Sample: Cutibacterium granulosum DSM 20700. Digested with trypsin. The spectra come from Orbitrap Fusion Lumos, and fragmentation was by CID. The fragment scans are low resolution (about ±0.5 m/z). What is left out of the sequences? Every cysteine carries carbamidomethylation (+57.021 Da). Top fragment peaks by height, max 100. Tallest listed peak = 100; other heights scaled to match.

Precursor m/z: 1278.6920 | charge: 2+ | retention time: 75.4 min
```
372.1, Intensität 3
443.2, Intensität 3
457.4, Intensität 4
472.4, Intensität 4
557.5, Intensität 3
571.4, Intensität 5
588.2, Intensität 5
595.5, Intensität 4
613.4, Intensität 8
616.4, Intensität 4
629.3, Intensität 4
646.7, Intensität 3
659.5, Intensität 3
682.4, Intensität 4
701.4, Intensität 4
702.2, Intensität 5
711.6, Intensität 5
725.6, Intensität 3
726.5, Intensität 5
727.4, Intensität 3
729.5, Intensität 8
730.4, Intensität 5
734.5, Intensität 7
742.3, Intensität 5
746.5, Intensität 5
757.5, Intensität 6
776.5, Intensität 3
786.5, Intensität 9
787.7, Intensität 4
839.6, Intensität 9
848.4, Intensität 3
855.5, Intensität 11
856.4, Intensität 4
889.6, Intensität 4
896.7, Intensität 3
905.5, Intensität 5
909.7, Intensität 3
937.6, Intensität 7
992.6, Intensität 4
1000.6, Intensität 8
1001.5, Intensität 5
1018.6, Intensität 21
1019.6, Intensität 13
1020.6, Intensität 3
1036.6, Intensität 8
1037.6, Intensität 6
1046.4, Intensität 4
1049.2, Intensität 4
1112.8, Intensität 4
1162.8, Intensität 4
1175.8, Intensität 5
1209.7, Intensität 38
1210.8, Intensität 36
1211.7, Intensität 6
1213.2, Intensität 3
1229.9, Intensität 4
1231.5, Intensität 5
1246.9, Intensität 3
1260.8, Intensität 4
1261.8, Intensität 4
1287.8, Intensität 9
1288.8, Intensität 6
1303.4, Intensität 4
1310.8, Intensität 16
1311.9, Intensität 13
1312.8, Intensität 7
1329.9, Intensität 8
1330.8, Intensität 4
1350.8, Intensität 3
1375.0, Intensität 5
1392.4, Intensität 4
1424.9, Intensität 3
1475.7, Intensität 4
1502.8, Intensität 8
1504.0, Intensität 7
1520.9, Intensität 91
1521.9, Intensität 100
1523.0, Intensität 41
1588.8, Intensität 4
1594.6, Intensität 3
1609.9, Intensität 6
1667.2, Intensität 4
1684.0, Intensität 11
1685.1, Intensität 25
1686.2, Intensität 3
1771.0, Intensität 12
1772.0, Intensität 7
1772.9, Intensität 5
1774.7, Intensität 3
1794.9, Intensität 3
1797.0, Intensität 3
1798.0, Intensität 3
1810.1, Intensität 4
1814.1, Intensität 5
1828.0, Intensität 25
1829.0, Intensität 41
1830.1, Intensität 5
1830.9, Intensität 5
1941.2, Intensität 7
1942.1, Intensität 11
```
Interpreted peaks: y14+ iso1 at 1521.9, y14+ at 1520.9, y11+ at 1209.7, y17+ at 1828.0, b10-H2O+ at 1018.6, y12+ at 1310.8, y12+ iso1 at 1311.9, y16+ at 1771.0, b9-H2O+ at 855.5, y15+ at 1684.0, y7+ at 839.6, b8+ at 786.5, b7+ at 729.5, y5+ at 613.4, b13-H2O+ at 1329.9, b10+ at 1036.6, y14-H2O+ at 1502.8, y18+ at 1941.2, y14-H2O+ iso1 at 1504.0, y8-NH3+ at 937.6, y16+ iso1 at 1772.0, b10+ iso1 at 1037.6, b7+ iso1 at 730.4, b18-NH3+ at 1814.1, y6+ at 726.5, b7-H2O+ at 711.6, b6+ at 616.4, y10+ at 1112.8, y6+ iso1 at 727.4, b12+ at 1246.9
Interpretation: AGVQLFLGSYPITPASDILHELSK
Chance of being right: 0.90
Other possibilities: none in contention
Mods: none
Elemental formula: C118H186N28O35
Calculated monoisotopic mass: 2555.3635 Da
Explained intensity: 51%
Precursor neutral mass: 2555.369 Da
Residues the ladder does not order: A1-F6, P11-I12, A15-D17, H20-K24